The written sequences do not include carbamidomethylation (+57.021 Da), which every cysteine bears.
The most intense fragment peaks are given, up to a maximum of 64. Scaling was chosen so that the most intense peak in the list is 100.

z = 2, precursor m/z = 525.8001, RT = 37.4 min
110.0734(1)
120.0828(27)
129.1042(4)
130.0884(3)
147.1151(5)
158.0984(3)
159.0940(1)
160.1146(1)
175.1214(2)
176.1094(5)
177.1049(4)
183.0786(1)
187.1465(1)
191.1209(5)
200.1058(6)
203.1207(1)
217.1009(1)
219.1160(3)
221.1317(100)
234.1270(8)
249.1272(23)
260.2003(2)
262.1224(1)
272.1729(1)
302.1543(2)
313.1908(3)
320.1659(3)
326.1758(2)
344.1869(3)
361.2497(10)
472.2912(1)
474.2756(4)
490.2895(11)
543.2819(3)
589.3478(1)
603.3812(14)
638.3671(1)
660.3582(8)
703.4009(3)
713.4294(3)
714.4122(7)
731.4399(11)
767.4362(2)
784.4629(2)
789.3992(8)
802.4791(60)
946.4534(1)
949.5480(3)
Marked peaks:
147.1151  y1
260.2003  y2
361.2497  y3
490.2895  y4
603.3812  y5
731.4399  y6
802.4791  y7
949.5480  y8
249.1272  b2
320.1659  b3
129.1042  y1-H2O
130.0884  y1-NH3
713.4294  y6-H2O
714.4122  y6-NH3
784.4629  y7-H2O
302.1543  b3-H2O
221.1317  a2
191.1209  internal-FA-CO
200.1058  internal-AQ
219.1160  internal-FA
313.1908  internal-AQL
326.1758  internal-LET-H2O
344.1869  internal-LET
120.0828  imm(F)
Candidate sequences: {"TFAQLETLK": "secure"}
Molecular formula: C48H79N11O15; Explained intensity: 83%; From protein: Outer dynein arm-docking complex subunit 3 (ODAD3, A5D8V7); Residues: 384-392; Taxon: Homo sapiens; Neutral mass: 1049.586 Da

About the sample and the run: In terms of species, the sample is from Homo sapiens. The data were collected using HCD fragmentation.